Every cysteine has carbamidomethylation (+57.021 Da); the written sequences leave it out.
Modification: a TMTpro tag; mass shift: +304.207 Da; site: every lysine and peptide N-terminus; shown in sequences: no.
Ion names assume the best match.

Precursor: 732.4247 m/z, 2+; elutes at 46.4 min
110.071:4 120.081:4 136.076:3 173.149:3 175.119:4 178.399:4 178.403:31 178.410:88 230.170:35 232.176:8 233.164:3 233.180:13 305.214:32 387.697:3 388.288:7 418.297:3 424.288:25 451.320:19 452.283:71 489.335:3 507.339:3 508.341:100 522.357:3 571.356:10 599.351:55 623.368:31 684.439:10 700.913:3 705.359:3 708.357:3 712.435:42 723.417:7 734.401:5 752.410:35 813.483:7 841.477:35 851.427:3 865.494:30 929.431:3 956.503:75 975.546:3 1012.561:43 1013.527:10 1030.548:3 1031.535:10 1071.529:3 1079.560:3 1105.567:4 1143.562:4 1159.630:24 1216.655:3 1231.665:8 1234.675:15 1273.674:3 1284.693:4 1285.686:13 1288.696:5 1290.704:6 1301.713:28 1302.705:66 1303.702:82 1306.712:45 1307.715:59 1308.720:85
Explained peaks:
451.320 y1
508.341 y2
623.368 y3
752.410 y4
865.494 y5
1012.561 y6
452.283 b1
599.351 b2
712.435 b3
841.477 b4
956.503 b5
1013.527 b6
734.401 y4-H2O
424.288 a1
571.356 a2
684.439 a3
813.483 a4
723.417 parent-H2O 2+
120.081 imm. F
305.214 intact tag
Proposed peptides:
  FFLEN[Deamidated]GK	very high, 99%
PTMs: deamidation on N5; Molecular formula: C57[13C]14H108N10[15N]4O18; Theoretical neutral mass: 1462.8317 Da; Share of listed intensity explained: 48%; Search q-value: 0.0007

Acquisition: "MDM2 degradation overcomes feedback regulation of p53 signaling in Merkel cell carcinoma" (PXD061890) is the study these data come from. The sample was obtained from Homo sapiens. Proteins were cut into peptides with trypsin. Instrument and fragmentation method: Orbitrap Fusion Lumos, HCD.